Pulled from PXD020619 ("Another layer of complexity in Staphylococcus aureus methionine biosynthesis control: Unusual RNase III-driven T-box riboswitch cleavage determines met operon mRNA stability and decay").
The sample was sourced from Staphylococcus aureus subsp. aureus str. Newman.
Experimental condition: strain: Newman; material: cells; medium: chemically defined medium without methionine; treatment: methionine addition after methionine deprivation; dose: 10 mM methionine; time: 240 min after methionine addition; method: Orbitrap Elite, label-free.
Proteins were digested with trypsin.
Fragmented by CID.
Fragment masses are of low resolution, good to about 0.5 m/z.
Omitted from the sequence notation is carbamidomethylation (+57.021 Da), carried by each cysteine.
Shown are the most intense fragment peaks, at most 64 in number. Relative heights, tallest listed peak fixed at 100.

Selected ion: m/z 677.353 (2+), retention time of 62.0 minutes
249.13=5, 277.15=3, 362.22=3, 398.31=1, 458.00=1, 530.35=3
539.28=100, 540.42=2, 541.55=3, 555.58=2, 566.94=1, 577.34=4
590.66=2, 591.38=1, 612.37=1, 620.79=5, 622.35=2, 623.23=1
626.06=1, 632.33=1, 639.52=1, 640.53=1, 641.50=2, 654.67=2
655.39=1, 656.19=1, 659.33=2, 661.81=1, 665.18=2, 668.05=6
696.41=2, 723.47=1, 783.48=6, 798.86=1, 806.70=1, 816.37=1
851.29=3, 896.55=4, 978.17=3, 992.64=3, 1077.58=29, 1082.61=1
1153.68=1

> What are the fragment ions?
- 539.28: y9++
- 1077.58: y9
- 620.79: y10++
- 249.13: a2
- 530.35: y9-H2O++
- 277.15: b2
- 992.64: b8
- 362.22: y3

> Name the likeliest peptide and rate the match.
IYPEQTFISQK
Certainty: high, 99%

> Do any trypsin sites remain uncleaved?
None were missed.

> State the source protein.
Aerobactin biosynthesis IucA/IucC family protein (NWMN_2080, A0A0H3K9W0), residues 26 to 36.

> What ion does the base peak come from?
m/z 539.28: y9++, the last 9 residues (PEQTFISQK), charge 2+.